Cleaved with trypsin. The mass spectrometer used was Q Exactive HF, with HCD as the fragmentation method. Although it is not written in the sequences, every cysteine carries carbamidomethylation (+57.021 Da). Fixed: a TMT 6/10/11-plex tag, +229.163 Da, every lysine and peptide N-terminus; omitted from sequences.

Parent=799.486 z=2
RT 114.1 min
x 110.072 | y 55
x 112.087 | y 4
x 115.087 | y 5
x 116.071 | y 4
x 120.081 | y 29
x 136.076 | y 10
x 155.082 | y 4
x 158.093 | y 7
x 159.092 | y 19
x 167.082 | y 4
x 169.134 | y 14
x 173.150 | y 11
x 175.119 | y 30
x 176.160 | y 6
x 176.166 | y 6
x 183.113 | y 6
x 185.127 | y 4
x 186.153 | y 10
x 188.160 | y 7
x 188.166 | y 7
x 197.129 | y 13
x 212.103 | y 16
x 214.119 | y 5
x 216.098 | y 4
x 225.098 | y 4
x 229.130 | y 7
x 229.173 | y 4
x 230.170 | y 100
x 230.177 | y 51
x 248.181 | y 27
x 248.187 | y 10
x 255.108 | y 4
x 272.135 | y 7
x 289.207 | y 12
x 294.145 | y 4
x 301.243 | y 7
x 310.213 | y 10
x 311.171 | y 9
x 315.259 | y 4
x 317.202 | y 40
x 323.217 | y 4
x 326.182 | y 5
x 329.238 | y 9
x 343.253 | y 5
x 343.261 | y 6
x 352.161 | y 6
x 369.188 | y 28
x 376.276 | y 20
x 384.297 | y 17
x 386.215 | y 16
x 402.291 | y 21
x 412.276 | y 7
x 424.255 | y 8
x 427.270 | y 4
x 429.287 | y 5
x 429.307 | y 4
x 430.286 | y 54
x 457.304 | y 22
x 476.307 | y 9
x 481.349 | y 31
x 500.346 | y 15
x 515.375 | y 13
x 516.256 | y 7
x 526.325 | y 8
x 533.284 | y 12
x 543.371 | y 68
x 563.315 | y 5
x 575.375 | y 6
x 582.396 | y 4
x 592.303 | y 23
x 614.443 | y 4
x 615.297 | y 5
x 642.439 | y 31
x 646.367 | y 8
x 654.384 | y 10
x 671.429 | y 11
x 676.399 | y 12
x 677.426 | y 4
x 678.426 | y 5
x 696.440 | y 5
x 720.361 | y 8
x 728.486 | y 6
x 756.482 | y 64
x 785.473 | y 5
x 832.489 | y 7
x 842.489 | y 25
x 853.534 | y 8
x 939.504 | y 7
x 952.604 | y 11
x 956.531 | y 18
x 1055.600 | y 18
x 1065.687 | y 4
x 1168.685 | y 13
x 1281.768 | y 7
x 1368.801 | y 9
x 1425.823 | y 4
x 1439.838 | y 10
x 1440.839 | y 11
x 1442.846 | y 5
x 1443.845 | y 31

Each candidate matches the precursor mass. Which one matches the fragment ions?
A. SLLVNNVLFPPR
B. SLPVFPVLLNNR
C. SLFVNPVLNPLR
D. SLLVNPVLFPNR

D, namely SLLVNPVLFPNR. b and y ions matched to peaks: 11 for A, 5 for B, 5 for C and 17 for D.

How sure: confident
Matched peaks: whole tag (230.170), b3 (543.371), b5 (756.482), b2 (430.286), b1 (317.202), b4 (642.439), y1 (175.119), imm F (120.081), y3-NH3 (369.188), y7 (842.489), a2 (402.291), y9 (1055.600), y8 (956.531), int NP (212.103), y3 (386.215), int PV-CO (169.134), y10 (1168.685), int PV (197.129), a3 (515.375), y4 (533.284), a1 (289.207), b7 (952.604), int PVL (310.213), int VNP (311.171), y5 (646.367), int LVNP (424.255), b6 (853.534), y2-NH3 (272.135), y4-NH3 (516.256), y1-NH3 (158.093), y8-NH3 (939.504), y11 (1281.768), b2-H2O (412.276), a5 (728.486), int VN (214.119), a4 (614.443), b8 (1065.687), imm R-NH3 (112.087)